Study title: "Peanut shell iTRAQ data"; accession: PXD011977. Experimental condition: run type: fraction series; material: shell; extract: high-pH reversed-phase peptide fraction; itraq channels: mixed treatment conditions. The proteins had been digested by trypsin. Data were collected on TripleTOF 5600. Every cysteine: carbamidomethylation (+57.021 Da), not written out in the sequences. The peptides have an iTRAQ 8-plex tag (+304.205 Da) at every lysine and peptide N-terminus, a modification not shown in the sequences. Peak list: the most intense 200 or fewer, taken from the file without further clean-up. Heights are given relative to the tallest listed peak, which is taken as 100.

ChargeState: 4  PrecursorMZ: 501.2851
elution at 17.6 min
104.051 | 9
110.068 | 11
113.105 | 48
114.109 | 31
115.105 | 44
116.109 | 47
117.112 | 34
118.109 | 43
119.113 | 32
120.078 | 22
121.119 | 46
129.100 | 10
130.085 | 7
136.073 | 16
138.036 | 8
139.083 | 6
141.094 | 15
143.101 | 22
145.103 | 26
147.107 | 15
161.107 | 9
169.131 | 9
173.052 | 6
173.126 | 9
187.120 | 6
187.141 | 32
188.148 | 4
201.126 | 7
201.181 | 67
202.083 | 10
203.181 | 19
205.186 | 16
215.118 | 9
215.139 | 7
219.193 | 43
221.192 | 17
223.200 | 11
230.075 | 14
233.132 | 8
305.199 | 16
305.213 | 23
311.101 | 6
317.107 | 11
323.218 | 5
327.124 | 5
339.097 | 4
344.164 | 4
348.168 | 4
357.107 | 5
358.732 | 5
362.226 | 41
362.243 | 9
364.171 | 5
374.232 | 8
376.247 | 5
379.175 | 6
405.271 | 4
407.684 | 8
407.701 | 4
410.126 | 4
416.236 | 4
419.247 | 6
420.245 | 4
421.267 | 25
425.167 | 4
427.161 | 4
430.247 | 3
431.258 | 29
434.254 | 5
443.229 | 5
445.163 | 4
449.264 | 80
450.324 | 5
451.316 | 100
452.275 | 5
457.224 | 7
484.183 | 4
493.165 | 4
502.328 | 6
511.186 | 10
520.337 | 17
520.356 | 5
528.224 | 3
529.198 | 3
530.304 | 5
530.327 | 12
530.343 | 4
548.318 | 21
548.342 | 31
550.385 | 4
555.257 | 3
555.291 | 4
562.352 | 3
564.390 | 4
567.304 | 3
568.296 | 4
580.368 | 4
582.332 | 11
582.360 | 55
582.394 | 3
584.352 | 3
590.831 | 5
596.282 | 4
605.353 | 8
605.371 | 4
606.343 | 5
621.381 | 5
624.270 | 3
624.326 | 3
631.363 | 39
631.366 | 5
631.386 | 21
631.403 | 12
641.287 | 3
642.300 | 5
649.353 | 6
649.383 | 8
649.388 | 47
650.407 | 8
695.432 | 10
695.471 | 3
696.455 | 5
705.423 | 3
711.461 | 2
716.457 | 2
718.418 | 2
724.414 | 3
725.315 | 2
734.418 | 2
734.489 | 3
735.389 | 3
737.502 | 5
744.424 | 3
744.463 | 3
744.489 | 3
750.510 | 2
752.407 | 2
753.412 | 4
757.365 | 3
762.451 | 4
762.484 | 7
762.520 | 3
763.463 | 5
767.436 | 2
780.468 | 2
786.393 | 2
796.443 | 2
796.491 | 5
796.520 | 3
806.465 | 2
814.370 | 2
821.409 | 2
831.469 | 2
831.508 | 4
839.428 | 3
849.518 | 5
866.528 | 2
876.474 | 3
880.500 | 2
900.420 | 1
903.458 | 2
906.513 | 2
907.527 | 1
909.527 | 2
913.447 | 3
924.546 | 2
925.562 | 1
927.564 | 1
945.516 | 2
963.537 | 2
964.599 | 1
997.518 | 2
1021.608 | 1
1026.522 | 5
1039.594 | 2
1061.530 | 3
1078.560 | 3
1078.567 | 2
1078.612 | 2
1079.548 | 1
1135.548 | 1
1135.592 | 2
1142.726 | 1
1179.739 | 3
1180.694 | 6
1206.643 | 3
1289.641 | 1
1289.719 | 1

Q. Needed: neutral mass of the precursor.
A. 2001.111 Da, found by subtracting 1.00728 from the m/z and multiplying the difference by 4.

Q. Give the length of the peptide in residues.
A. A total of 14 residues.

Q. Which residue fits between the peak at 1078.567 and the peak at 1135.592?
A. Taking the difference yields 57.025, in agreement with glycine (G), residue mass 57.021.

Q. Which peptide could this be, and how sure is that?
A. GSVTISNDGATIMK, probability 99%

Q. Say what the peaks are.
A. 104.051: immonium M | 113.105: tag reporter | 114.109: tag reporter | 115.105: tag reporter | 116.109: tag reporter | 117.112: tag reporter | 118.109: tag reporter | 119.113: tag reporter | 121.119: tag reporter | 305.213: whole tag | 317.107: int(SND) | 421.267: a2 | 431.258: b2-H2O | 449.264: b2 | 451.316: y1 | 520.337: a3 | 530.327: b3-H2O | 548.342: b3 | 582.360: y2 | 631.366: b4-H2O | 649.383: b4 | 695.432: y3 | 744.463: b5-H2O | 796.491: y4 | 849.518: y5-H2O | 907.527: y6-NH3 | 924.546: y6 | 945.516: b7-H2O | 963.537: b7 | 1039.594: y7 | 1061.530: b8-NH3 | 1078.567: b8 | 1135.592: b9 | 1206.643: b10 | 1289.641: b11-H2O

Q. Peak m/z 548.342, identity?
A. At m/z 548.342: b3, corresponding to the first 3 residues (GSV), charge 1+.

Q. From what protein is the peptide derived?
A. 3-hydroxy-3-methylglutaryl coenzyme A reductase (Ahy_A07g031576, A0A445C4E1), residues 689 to 702; number of other genes with the same peptide: 1.